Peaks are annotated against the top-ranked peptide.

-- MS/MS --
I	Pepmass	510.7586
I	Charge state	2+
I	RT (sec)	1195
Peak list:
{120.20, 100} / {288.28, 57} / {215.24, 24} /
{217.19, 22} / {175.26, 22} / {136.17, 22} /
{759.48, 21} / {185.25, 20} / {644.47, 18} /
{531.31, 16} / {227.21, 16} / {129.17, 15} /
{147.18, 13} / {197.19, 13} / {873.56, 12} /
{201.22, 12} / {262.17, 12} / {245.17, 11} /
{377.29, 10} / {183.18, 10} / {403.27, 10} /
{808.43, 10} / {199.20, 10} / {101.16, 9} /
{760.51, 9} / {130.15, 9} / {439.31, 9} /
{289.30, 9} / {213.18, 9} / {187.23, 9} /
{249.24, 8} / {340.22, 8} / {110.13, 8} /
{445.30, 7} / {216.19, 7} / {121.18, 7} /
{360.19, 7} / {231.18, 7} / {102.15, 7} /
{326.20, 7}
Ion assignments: y1 (175.26), y2 (288.28), y3 (403.27), y4 (531.31), y5 (644.47), y6 (759.48), y7 (873.56), b2 (262.17), b3 (377.29), b2-NH3 (245.17), b3-NH3 (360.19), y6 M+1 (760.51)
Putative IDs:
1) FNDLQDLR: secure
Calculated mass: 1019.5036 Da; Error: -0.9 ppm; Intensity explained: 34%; Bond coverage: 7 of 7; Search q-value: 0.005; Protein's organism: Apis mellifera; Termini: one end was not made by the enzyme

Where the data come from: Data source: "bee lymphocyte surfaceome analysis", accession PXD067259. The sample was taken from Apis mellifera. Experimental condition: material: hemocytes; extract: cell-surface tryptic shaving peptides. Digested with trypsin. The spectra come from Orbitrap Exploris 240, and fragmentation was by HCD. Low-resolution MS/MS; allow 0.5 m/z on fragment masses.